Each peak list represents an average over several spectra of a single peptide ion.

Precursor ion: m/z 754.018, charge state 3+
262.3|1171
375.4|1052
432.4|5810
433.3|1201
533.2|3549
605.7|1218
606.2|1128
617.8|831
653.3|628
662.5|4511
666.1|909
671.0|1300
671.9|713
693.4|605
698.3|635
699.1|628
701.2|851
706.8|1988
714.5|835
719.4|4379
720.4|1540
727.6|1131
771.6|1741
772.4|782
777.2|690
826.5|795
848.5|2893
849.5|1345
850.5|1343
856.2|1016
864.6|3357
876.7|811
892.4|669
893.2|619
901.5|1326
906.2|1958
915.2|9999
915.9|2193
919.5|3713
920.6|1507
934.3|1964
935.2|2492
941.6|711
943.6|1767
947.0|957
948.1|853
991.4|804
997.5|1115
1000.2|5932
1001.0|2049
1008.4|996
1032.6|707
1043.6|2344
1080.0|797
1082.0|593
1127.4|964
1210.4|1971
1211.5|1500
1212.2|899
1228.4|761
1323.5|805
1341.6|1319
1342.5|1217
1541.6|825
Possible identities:
  FTTFDDVDDATIAEWTGLSR - 99%
Monoisotopic mass: 2259.0332 Da; Share of listed intensity explained: 68%; Bonds covered: 12 of 19
Peak assignments: y2 at 262.3, y3 at 375.4, y4 at 432.4, y4 M+1 at 433.3, y5 at 533.2, b11-H2O²⁺ at 605.7, b12-H2O²⁺ at 662.5, b13²⁺ at 706.8, y6 at 719.4, y6 M+1 at 720.4, b14²⁺ at 771.6, b7 at 826.5, y7 at 848.5, y7 M+1 at 849.5, b15²⁺ at 864.6, y8-H2O at 901.5, b16-H2O²⁺ at 906.2, b16²⁺ at 915.2, y8 at 919.5, y8 M+1 at 920.6, b8 at 941.6, b17²⁺ at 943.6, y17-H2O²⁺ at 947.0, y18-H2O²⁺ at 997.5, b18²⁺ at 1000.2, y9 at 1032.6, b19²⁺ at 1043.6, b10 at 1127.4, b11 at 1228.4, b12 at 1341.6, b12 M+1 at 1342.5, b14 at 1541.6

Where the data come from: The sample analysed here came from Escherichia coli. Which fragmentation method? CID. Fragment masses are of low resolution, good to about 0.5 m/z.